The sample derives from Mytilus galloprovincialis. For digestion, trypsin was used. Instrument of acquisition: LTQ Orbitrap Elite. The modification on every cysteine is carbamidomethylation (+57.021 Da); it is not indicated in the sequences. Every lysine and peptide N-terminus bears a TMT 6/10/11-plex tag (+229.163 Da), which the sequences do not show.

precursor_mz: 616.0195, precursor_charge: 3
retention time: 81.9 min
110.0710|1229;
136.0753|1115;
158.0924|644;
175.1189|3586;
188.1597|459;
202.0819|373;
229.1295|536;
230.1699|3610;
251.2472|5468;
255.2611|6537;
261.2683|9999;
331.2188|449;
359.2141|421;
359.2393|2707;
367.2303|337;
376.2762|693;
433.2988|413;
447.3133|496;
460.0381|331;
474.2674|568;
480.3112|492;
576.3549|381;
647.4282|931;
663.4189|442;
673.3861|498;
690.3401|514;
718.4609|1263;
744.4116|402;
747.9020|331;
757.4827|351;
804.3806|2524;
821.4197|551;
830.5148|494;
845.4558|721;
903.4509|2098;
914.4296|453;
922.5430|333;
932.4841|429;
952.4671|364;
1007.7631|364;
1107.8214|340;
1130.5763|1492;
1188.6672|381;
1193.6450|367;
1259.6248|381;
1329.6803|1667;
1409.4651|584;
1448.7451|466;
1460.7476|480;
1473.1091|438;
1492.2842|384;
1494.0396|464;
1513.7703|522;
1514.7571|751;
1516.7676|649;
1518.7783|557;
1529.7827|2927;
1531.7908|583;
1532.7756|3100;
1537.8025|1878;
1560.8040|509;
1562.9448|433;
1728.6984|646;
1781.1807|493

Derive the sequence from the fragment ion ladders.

The neutral mass calculated from the precursor m/z 616.0195 and charge 3+ is 1845.037 Da.

y series (read from the C-terminus; start 19.018, water plus a proton):
y1 175.1189: +156.1011 = R
y3 359.2393: +184.1204 = a gap (could be A + L/I, in either order)
y4 474.2674: +115.0281 = D
y6 690.3401: +216.0727 = a gap (could be D + T, or E + S, in either order)
y7 804.3806: +114.0405 = N
y8 903.4509: +99.0703 = V
y10 1130.5763: +227.1254 = a gap (could be A + R, or L/I + N, or Q + V, in either order)
Between the last y ion and the whole peptide (MH+): 715.47 = a gap (could be E + K(+229.16), after taking off the terminal +229.16, in either order)

From a start of one proton (1.007), the b ions read from the N-terminal end:
b1 359.2141: +358.2068 = E with the terminal +229.16
b3 830.5148: +471.3007 = a gap (could be K(+229.16) + N, in either order)

Across the two ladders, b 359.2141 to the complement of y 1130.5763: 357.26 = K(+229.16)
Across the two ladders, b 830.5148 to the complement of y 1130.5763: 114.04 = N
Across the two ladders, b 830.5148 to the complement of y 903.4509: 113.09 = L/I

Result: EKNLVN[216.0727]D[184.1204]R, incomplete where a mass is shown. L = Leu or Ile.

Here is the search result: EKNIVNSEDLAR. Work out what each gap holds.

216.0727 = SE (calculated 216.075)
184.1204 = LA (calculated 184.121)
The whole peptide comes to 1845.036 Da, against 1845.037 measured.

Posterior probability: 99%
Identified fragments:
175.1189 y1 +R
359.2393 y3 +LA
474.2674 y4 +D
690.3401 y6 +SE
804.3806 y7 +N
903.4509 y8 +V
1130.5763 y10 +NI
359.2141 b1 +E
830.5148 b3 +KN
744.4116 b9(2+)
158.0924 y1-17
229.1295 y2-17
331.2188 a1
230.1699 intact tag